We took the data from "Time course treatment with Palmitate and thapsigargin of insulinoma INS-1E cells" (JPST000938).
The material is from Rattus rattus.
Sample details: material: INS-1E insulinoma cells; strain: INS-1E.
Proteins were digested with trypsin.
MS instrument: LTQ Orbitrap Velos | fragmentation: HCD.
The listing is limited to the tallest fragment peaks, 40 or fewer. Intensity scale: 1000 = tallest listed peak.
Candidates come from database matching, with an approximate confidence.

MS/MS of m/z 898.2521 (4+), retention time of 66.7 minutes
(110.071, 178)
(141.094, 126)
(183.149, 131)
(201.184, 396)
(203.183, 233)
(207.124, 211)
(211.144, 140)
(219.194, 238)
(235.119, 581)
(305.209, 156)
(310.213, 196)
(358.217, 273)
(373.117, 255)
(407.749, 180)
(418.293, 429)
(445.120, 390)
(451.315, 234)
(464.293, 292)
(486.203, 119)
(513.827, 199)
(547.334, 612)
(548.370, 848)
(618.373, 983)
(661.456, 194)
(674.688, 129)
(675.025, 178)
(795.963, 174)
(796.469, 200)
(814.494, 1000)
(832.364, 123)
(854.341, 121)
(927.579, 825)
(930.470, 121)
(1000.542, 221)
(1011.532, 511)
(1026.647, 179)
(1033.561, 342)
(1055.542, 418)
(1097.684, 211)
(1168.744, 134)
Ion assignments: y1 451.315, y2 548.370, y3 661.456, y6 1033.561, y14²⁺ 1000.542, b1 418.293, b2 547.334, b3 618.373, b5 814.494, b6 927.579, b7 1026.647, b8 1097.684, b13²⁺ 795.963, b16²⁺ 1011.532, int PI-CO 183.149, int PH-CO 207.124, int PI 211.144, int PH 235.119, int PVL 310.213, int PC(cam)D 373.117, int LPC(cam)D 486.203, H immonium 110.071, tag ion 305.209, b13²⁺ isotope 796.469
Interpretation: (itraq8)-LEAPVLVAAPHSTFFDPIVLLPC(cam)DLPK(itraq8) plus a sodium ion in place of a proton (+21.982 Da), site not determined
How sure: good, 90%
Protein match: 1-acylglycerol-3-phosphate O-acyltransferase 7 (Lysophosphatidic acid acyltransferase, eta) (Predicted) (Lpcat4, A6HP43) | Neutral mass: 3588.979 Da